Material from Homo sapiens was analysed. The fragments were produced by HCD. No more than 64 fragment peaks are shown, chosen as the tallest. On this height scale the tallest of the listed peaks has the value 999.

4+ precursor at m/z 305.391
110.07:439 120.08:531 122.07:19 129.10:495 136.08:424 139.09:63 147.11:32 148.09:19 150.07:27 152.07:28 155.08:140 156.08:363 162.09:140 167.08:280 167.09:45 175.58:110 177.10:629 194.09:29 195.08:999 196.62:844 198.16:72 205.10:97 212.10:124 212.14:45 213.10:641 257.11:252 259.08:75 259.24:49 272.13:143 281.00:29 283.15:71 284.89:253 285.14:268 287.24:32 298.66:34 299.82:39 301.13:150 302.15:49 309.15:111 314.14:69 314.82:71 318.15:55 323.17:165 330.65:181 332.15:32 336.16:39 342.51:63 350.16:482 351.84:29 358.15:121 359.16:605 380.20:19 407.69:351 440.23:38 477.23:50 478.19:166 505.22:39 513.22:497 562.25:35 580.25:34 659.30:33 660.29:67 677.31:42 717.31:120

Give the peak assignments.
y1 at 156.08; y2 at 213.10; y3 at 350.16; y3++ at 175.58; y4 at 513.22; y4++ at 257.11; y5 at 660.29; y5++ at 330.65; y6 at 717.31; y6++ at 359.16; y7++ at 407.69; y7+++ at 272.13; y8+++ at 314.82; b8+++ at 336.16; y3-H2O at 332.15; b2-H2O at 259.08; b3-H2O++ at 194.09; prec-NH3++++ at 301.13; internal PG at 155.08; internal GF-CO at 177.10; internal GF at 205.10; internal PGF at 302.15; internal YHG at 358.15; internal GFYH at 505.22; internal PGFYHG at 659.30; Imm-H at 110.07; Imm-F at 120.08; Imm-Y at 136.08

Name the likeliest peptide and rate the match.
- EM[Oxidation]KPGFYHGH (confidence 99%)

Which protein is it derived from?
Heparan sulfate 2-O-sulfotransferase 1 (HS2ST1, Q7LGA3), residues 133 to 142.

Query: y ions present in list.
y1, y2, y3, y4, y5, y6, y7 and y8.

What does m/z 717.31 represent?
The peak at m/z 717.31 is the ion y6, which here means the last 6 residues (GFYHGH), charge 1+.

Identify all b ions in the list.
b8.